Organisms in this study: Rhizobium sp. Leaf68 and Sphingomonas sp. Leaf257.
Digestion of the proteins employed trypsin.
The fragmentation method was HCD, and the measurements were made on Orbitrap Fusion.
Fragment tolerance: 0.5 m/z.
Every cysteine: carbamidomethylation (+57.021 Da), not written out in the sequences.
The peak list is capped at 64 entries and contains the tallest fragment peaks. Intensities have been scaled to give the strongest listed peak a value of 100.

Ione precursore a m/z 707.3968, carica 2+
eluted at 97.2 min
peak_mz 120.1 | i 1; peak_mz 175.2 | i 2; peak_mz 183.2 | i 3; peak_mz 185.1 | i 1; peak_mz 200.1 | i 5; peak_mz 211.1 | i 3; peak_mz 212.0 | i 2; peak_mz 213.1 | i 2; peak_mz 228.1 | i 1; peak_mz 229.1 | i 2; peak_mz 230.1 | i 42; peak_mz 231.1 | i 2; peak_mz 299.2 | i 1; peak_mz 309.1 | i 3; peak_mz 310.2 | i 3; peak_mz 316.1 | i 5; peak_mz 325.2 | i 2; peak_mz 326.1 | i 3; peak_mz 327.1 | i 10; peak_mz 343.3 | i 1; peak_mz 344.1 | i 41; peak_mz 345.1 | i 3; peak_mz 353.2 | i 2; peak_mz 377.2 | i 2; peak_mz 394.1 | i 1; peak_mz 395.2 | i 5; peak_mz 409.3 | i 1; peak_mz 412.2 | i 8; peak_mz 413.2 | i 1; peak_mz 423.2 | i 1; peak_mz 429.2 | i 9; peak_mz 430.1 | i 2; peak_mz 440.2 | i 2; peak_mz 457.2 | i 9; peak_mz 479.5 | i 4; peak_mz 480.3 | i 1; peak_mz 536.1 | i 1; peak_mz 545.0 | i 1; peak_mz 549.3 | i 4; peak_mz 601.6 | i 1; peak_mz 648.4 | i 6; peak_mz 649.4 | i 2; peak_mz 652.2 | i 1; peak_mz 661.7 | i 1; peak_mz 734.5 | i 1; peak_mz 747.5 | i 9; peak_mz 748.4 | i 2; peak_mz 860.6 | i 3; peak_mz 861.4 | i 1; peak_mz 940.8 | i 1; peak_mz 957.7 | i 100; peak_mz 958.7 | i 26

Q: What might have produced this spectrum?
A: DNNIPIVVFNIR
Confidence: 99%

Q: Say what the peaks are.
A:
175.2	y1
230.1	b2
316.1	a3
326.1	b3-H2O
327.1	b3-NH3
344.1	b3
429.2	a4
440.2	b4-NH3
457.2	b4
479.5	y8(2+)
549.3	y4
648.4	y5
747.5	y6
860.6	y7
861.4	y7 13C
957.7	y8
958.7	y8 13C

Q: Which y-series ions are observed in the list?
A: y1, y4, y5, y6, y7 and y8.

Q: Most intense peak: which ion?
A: m/z 957.7 is due to y8, that is, the last 8 residues (PIVVFNIR), charge 1+.

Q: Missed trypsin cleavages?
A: None were missed.